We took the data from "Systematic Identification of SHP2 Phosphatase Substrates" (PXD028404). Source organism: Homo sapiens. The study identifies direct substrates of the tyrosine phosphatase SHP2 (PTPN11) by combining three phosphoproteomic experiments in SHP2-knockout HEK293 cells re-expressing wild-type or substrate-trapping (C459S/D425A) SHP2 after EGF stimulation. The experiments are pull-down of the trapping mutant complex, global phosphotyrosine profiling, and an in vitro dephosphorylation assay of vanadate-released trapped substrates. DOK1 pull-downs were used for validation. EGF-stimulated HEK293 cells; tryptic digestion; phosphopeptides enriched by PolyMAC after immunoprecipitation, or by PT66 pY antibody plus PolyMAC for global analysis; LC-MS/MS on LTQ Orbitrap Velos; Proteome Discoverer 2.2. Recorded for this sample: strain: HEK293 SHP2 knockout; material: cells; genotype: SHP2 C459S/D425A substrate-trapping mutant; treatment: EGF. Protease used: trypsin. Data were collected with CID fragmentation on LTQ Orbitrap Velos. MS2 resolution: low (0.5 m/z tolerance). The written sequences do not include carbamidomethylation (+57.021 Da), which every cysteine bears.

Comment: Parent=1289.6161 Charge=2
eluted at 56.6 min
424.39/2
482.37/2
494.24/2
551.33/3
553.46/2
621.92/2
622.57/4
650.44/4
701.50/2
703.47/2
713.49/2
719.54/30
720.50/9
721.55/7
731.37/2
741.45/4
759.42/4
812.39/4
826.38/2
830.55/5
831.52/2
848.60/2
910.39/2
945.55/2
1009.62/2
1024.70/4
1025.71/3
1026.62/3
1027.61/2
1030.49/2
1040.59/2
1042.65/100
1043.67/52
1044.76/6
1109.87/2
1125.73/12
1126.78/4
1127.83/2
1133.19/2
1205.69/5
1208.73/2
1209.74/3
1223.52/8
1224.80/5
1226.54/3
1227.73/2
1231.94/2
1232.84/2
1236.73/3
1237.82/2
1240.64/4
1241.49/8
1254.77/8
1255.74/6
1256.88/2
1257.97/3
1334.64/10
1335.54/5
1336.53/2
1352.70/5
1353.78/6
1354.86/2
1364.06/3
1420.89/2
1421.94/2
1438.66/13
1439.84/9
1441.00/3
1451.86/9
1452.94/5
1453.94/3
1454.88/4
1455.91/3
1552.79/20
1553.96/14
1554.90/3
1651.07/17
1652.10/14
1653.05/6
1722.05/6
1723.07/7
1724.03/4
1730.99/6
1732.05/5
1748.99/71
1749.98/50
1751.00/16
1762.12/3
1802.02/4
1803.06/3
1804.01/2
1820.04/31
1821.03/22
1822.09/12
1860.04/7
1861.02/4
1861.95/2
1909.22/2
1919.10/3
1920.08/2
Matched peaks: 622.57 y6, 719.54 y7 +P, 848.60 y8 +E, 945.55 y9 +P, 1042.65 y10 +P, 1352.70 y12 +ET[+79.9663], 1451.86 y13 +V, 1552.79 y14 +T, 1748.99 y16 +PV, 1820.04 y17 +A, 1919.10 y18 +V, 1133.19 y21^2 +CVS, 759.42 b7, 1026.62 b10 +APV, 1860.04 b17, 701.50 y7-H2O, 1024.70 y10-H2O, 1125.73 y11-H3PO4, 1205.69 y11-H2O, 1254.77 y12-H3PO4, 1334.64 y12-H2O, 1353.78 y13-H3PO4, 1454.88 y14-H3PO4, 1651.07 y16-H3PO4, 1722.05 y17-H3PO4, 1802.02 y17-H2O, 741.45 b7-H2O, 1208.73 b12-H2O, 1762.12 b17-H3PO4, 720.50 y7 isotope, 1027.61 b10 isotope, 1043.67 y10 isotope, 1126.78 y11-H3PO4 isotope, 1255.74 y12-H3PO4 isotope, 1335.54 y12-H2O isotope, 1354.86 y13-H3PO4 isotope, 1452.94 y13 isotope, 1455.91 y14-H3PO4 isotope, 1652.10 y16-H3PO4 isotope, 1723.07 y17-H3PO4 isotope, 1749.98 y16 isotope, 1861.02 b17 isotope, 1920.08 y18 isotope
Best candidate: LAECVSVAPVTVET[+79.9663]PPEPGATAFR, 0.99
Chemical formula: C110H177N28O39PS; Bond coverage: 12 of 23; Taxon: Homo sapiens; Neutral mass: 2577.218 Da; Order taken from the database: L1-E3, C4-S6, P9-V10, E13-T14, G19-R24